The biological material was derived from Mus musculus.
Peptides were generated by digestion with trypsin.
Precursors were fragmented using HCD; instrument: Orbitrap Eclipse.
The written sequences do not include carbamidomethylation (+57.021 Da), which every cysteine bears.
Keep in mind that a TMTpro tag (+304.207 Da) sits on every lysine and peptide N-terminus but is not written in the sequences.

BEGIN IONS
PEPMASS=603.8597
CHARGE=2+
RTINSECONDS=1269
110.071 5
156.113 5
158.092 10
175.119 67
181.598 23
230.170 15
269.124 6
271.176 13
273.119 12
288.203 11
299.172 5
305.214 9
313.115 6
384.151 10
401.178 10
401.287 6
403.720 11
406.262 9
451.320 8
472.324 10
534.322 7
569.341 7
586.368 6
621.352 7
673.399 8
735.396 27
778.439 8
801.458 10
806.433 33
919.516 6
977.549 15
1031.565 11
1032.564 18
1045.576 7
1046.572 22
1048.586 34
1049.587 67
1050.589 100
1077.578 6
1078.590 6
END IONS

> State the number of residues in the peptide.
Residues: 8.

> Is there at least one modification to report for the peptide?
Nope.

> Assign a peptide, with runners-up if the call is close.
TQSNAILR [0.99]

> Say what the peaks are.
158.092: y1-17 | 175.119: y1 | 271.176: y2-17 | 273.119: int SNA | 288.203: y2 | 299.172: int NAI | 305.214: intact tag | 401.178: int QSNA | 401.287: y3 | 406.262: b1 | 472.324: y4 | 534.322: b2 | 569.341: y5-17 | 586.368: y5 | 621.352: b3 | 673.399: y6 | 735.396: b4 | 778.439: a5 | 801.458: y7 | 806.433: b5 | 919.516: b6

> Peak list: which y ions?
y1, y2, y3, y4, y5, y6 and y7.